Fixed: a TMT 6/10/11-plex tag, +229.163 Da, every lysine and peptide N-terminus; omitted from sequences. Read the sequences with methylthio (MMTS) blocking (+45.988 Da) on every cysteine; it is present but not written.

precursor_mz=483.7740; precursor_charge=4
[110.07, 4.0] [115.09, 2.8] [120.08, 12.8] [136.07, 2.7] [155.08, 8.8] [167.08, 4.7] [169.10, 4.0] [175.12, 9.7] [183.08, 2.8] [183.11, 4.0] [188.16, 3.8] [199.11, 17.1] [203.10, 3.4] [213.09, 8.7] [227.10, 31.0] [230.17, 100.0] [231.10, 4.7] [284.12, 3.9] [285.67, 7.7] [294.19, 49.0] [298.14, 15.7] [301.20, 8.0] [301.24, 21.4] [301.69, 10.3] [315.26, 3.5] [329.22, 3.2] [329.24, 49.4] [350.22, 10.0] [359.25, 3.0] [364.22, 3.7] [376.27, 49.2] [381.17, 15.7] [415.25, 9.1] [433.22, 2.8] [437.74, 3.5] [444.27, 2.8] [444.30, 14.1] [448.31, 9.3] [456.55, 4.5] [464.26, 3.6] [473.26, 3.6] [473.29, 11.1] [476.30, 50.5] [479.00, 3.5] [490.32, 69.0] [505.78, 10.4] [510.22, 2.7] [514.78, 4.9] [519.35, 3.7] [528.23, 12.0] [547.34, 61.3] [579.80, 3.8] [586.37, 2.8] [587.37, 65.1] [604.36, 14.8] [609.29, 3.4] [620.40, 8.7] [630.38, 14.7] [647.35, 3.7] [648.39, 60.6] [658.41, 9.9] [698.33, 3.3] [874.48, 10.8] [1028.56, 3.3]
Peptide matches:
* VFATPEATEVAPNK - 0.99
PTMs: only the fixed ones
Molecular formula: C82[13C]8H144N18[15N]2O26
Share of listed intensity explained: 79%
Cleavages seen: 9 of 13
Protein: Basal cell adhesion molecule (Bcam, Q9ESS6)
Measured neutral mass: 1931.067 Da
Residues whose order the peaks leave open: P5-E6, A7-V10
Ion assignments: 376.27 y1, 490.32 y2, 587.37 y3, 294.19 y3 2+, 658.41 y4, 329.24 b1, 476.30 b2, 547.34 b3, 648.39 b4, 874.48 b6, 359.25 y1-NH3, 473.29 y2-NH3, 285.67 y3-NH3 2+, 630.38 b4-H2O, 1028.56 b8-H2O, 301.24 a1, 448.31 a2, 519.35 a3, 620.40 a4, 169.10 int. AP, 199.11 int. TP, 203.10 int. TE-CO, 213.09 int. TE-H2O, 227.10 int. PE, 231.10 int. TE, 298.14 int. PEA, 528.23 int. PEATE, 120.08 imm. F, 230.17 tag ion

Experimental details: Species in the dataset: Mus musculus and Rattus norvegicus. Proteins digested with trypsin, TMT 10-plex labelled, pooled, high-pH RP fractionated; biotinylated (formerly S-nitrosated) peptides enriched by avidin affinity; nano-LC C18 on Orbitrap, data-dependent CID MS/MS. Digestion enzyme: trypsin. The mass spectrometer used for acquisition was Q Exactive HF.